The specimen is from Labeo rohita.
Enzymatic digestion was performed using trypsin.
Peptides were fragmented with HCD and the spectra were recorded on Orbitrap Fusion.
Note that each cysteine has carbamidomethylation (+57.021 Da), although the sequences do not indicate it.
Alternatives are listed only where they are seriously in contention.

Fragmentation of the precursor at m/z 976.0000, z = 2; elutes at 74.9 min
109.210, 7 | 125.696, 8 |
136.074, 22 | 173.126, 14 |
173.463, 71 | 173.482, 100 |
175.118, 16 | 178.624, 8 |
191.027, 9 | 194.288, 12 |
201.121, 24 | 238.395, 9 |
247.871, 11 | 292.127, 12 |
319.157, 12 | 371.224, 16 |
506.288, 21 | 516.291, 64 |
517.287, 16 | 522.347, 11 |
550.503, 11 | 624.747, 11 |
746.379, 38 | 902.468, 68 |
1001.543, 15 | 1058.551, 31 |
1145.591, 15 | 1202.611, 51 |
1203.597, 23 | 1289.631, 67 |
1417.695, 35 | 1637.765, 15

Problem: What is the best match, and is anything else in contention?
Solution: SLLGYQSGSGVGVTEPMIR
Reliability: 99%

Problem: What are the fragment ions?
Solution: y8+ (902.47) | y13+ (1289.63) | y4+ (516.29) | y12+ (1202.61) | y6+ (746.38) | y14+ (1417.70) | y10+ (1058.55) | b2+ (201.12) | imm. Y (136.07) | y1+ (175.12) | b4+ (371.22) | y9+ (1001.54) | y16+ (1637.77) | y11+ (1145.59) | a2+ (173.13) | internal YQ (292.13)